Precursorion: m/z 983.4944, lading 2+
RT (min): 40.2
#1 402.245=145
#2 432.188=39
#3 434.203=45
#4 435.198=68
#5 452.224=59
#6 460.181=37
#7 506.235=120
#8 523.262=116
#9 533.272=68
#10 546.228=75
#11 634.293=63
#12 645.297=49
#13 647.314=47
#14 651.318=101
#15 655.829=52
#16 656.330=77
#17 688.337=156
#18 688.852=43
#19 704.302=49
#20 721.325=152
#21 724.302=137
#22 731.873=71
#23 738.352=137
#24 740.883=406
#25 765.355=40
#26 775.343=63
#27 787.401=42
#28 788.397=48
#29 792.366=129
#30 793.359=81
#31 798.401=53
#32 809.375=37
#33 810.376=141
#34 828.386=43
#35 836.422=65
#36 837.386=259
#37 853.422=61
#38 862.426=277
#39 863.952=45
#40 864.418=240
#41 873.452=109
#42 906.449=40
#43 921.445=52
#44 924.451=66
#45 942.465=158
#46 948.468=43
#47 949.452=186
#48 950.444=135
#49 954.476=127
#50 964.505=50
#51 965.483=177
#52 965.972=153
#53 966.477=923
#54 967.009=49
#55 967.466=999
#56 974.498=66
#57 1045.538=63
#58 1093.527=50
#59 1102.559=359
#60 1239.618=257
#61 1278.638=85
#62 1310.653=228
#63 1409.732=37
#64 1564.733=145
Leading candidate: LEGADAVAHGATGKGNDQVR
Match probability: 90%
Alternatives: none
Modified residues: none
Molecular formula: C80H132N28O30
Calculated monoisotopic mass: 1964.9664 Da
Mass error: +4.0 ppm
Bond coverage: 12 of 19
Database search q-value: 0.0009
Neutral mass: 1964.974 Da
Fragment annotation: 402.25 = y3, 688.34 = y6, 873.45 = y8, 974.50 = y9, 1045.54 = y10, 1102.56 = y11, 1239.62 = y12, 1310.65 = y13, 655.83 = y13^2+, 1409.73 = y14, 740.88 = y15^2+, 798.40 = y16^2+, 862.43 = y18^2+, 656.33 = b7, 864.42 = b9, 921.45 = b10, 1093.53 = b12, 1278.64 = b14, 1564.73 = b17, 647.31 = y13-17^2+, 731.87 = y15-18^2+, 853.42 = y18-18^2+, 452.22 = b10-18^2+, 836.42 = a9

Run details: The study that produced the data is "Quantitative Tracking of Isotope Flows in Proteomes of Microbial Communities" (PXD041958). Proteolysis was carried out with trypsin. Spectra were acquired by CID fragmentation; the instrument was LTQ Orbitrap Velos.